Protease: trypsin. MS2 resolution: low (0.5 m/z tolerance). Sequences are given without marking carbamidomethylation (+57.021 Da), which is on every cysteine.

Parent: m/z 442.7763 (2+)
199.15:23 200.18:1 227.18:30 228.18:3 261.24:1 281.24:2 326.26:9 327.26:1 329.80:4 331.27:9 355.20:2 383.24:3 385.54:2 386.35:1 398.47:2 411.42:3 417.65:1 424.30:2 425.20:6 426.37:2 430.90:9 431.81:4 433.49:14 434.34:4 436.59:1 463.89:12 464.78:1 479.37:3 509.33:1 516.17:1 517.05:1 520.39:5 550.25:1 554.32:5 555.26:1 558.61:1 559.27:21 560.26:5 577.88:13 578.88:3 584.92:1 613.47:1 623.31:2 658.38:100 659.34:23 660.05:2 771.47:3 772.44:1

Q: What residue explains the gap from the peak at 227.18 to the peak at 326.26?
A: The separation is 99.08, consistent with valine (V) at residue mass 99.07.

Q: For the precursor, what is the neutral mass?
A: Computed: 883.538 Da. Method: (m/z − 1.00728) × 2.

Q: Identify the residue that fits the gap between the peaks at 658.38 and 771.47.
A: Gap of 113.09 observed, consistent with residue mass 113.08 for leucine or isoleucine (L/I).

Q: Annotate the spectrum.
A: 331.27 [y3 +PSK], 559.27 [y5 +LD], 658.38 [y6 +V], 329.80 [y6^2], 771.47 [y7 +L], 227.18 [b2 +LL], 326.26 [b3 +V], 554.32 [b5 +LD], 199.15 [a2], 411.42 [a4], 555.26 [b5+i], 560.26 [y5+i], 659.34 [y6+i], 772.44 [y7+i]

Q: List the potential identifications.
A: LLVLDPSK
ID confidence: 0.95